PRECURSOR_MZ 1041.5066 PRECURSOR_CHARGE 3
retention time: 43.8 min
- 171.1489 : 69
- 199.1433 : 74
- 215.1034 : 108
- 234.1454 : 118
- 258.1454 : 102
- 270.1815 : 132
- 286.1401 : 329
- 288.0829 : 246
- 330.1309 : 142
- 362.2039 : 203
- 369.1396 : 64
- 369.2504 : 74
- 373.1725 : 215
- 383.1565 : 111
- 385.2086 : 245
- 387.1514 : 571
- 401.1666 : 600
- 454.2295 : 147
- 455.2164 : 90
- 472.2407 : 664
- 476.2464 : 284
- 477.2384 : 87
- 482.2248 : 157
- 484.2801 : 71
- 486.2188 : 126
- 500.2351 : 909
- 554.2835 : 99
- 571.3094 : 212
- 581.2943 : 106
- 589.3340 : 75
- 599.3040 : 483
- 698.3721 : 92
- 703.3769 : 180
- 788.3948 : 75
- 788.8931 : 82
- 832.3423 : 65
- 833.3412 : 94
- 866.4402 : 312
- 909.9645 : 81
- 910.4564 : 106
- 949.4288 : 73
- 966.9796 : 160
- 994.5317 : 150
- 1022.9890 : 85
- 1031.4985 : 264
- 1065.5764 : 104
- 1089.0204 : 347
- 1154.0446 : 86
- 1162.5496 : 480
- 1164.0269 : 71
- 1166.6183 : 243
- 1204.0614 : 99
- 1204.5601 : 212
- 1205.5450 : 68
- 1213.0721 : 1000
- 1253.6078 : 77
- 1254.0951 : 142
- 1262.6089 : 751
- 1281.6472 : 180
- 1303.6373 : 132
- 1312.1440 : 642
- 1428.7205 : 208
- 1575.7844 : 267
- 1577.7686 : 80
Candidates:
  VDDGIVVTFDENSGVFFDTAKYNINGASK, 99%
Chemical formula: C139H208N34O48
Error: +3.2 ppm
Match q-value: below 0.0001
From protein: OmpA/MotB domain protein (Celly_1728, F0RBD0)
Protein positions: 102-130
Measured neutral mass: 3121.498 Da
Residues the ladder does not order: V1-D2, S13-V15, G26-A27, S28-K29
Fragment annotation:
  234.1454 y2
  362.2039 y4
  476.2464 y5
  589.3340 y6
  703.3769 y7
  866.4402 y8
  994.5317 y9
  1065.5764 y10
  1166.6183 y11
  1281.6472 y12
  1428.7205 y13
  1575.7844 y14
  788.3948 y14²⁺
  909.9645 y17²⁺
  966.9796 y18²⁺
  1031.4985 y19²⁺
  1089.0204 y20²⁺
  1162.5496 y21²⁺
  1213.0721 y22²⁺
  1262.6089 y23²⁺
  1312.1440 y24²⁺
  215.1034 b2
  330.1309 b3
  387.1514 b4
  500.2351 b5
  599.3040 b6
  698.3721 b7
  1022.9890 y19-NH3²⁺
  1154.0446 y21-NH3²⁺
  1204.0614 y22-H2O²⁺
  1204.5601 y22-NH3²⁺
  1253.6078 y23-H2O²⁺
  1254.0951 y23-NH3²⁺
  1303.6373 y24-NH3²⁺
  369.1396 b4-H2O
  482.2248 b5-H2O
  581.2943 b6-H2O
  472.2407 a5
  571.3094 a6
  171.1489 internal-VV-CO
  199.1433 internal-VV
  270.1815 internal-GIV
  286.1401 internal-DGI
  288.0829 internal-DDG
  369.2504 internal-GIVV
  385.2086 internal-DGIV
  401.1666 internal-DDGI
  788.8931 y14²⁺ iso1

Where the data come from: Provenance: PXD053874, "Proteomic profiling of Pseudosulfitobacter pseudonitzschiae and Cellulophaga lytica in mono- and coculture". The study covers Cellulophaga lytica and Pseudosulfitobacter pseudonitzschiae. The sample: material: cells from agar colonies; medium: RMAR agar (1.2% agar). Protein cleavage by trypsin. Acquisition details: instrument Orbitrap Exploris 480, fragmentation HCD.